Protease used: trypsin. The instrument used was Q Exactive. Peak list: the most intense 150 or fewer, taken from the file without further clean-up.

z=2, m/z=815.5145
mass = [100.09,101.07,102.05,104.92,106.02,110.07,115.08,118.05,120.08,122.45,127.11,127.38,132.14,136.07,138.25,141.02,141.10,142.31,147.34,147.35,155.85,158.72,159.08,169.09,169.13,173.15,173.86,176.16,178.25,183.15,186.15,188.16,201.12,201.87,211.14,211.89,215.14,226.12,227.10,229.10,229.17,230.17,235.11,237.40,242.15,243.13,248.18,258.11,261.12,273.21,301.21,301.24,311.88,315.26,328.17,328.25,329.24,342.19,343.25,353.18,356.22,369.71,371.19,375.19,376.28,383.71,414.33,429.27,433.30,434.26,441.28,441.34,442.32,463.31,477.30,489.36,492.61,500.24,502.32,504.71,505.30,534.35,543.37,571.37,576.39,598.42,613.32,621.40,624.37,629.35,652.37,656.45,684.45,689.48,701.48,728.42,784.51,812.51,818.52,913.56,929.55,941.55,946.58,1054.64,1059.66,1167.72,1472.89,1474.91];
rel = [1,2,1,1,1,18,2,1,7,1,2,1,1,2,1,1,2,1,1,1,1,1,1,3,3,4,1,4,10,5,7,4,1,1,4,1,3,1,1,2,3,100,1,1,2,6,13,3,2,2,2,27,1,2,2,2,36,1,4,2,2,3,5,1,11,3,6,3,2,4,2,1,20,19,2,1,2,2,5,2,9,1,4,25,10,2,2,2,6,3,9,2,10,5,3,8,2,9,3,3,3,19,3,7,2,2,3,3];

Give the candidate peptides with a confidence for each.
(tmt)-VIELQEIISK(tmt)
Confidence: 99%

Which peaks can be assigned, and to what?
230.17 (cleaved tag), 301.24 (a1), 329.24 (b1), 353.18 (ELQ-18 internal), 356.22 (IEL internal), 371.19 (ELQ internal), 376.28 (y1), 414.33 (a2), 442.32 (b2), 463.31 (y2), 500.24 (ELQE internal), 543.37 (a3), 571.37 (b3), 576.39 (y3), 656.45 (a4), 684.45 (b4), 689.48 (y4), 784.51 (a5), 812.51 (b5), 818.52 (y5), 913.56 (a6), 929.55 (y6-17), 941.55 (b6), 946.58 (y6), 1054.64 (b7), 1059.66 (y7), 1167.72 (b8)

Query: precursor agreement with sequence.
Error +1.6 ppm vs. calculated m/z 815.5132.